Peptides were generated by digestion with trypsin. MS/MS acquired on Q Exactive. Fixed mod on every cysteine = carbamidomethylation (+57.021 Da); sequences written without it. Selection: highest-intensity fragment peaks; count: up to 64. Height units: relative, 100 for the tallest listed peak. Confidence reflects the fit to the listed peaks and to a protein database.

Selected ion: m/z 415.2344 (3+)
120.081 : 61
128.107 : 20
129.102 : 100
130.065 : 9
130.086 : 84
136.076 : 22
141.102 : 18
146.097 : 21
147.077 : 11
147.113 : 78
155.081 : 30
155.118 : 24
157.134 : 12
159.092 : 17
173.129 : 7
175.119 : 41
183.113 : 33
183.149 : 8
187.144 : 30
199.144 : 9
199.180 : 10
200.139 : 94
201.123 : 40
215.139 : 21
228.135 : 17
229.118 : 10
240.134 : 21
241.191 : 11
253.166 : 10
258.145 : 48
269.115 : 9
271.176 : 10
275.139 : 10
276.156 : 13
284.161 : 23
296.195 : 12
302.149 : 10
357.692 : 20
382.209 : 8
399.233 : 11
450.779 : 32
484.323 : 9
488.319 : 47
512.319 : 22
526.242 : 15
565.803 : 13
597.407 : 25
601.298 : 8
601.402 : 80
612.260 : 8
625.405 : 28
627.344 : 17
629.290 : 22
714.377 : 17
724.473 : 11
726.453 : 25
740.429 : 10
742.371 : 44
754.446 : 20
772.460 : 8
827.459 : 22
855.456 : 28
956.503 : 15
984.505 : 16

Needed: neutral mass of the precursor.
1242.681 Da, i.e. (m/z − 1.00728) × 3.

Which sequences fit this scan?
IDDLRELLEK (99%)

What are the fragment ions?
129.102	y1-H2O
130.086	y1-NH3
147.113	y1
201.123	a2
229.118	b2
258.145	y2-H2O
276.156	y2
399.233	internal LRE
450.779	y7^2
512.319	internal LREL
565.803	y9^2
714.377	a6
742.371	b6
827.459	a7
855.456	b7